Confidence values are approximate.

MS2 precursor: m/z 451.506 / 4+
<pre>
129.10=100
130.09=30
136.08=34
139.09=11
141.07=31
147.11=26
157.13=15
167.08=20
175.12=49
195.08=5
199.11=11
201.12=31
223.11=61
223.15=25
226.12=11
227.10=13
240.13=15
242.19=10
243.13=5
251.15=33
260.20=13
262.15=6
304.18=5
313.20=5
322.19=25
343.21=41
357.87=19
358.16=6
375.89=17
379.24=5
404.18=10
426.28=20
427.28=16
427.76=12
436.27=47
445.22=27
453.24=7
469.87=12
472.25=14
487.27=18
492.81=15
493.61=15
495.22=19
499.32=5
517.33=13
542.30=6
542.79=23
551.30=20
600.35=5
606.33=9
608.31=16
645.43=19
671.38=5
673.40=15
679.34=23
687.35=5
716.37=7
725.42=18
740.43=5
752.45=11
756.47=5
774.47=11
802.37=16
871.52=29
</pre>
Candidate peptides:
- [Carbamyl]-PALHIEDLPEKEKLK (very strong)
Monoisotopic mass: 1801.9938 Da
Bonds covered: 10 of 14
Source protein: Guanine nucleotide-binding protein G(I)/G(S)/G(O) subunit gamma-11 (GNG11, P61952)
Measured neutral mass: 1801.995 Da
Order not fixed by the main ion series: A2-L3, I5-D7, E12-K13
Fragment ions: 147.11 -> y1, 260.20 -> y2, 517.33 -> y4, 645.43 -> y5, 774.47 -> y6, 871.52 -> y7, 436.27 -> y7^2+, 492.81 -> y8^2+, 671.38 -> y11^2+, 493.61 -> y12^3+, 141.07 -> b1, 129.10 -> y1-H2O, 130.09 -> y1-NH3, 242.19 -> y2-H2O, 499.32 -> y4-H2O, 756.47 -> y6-H2O, 606.33 -> y10-NH3^2+, 322.19 -> int(ALH), 358.16 -> int(IED), 495.22 -> int(HIED), 725.42 -> int(PEKEKL)

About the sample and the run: Derived from Homo sapiens. Sample details: material: lung tissue; clinical group: adjacent non-tumor lung; method: label-free LC-MS/MS, Q Exactive, basic reversed-phase fractionation; fraction: bRPLC fraction 10. The protease here was trypsin. Precursors were fragmented using HCD.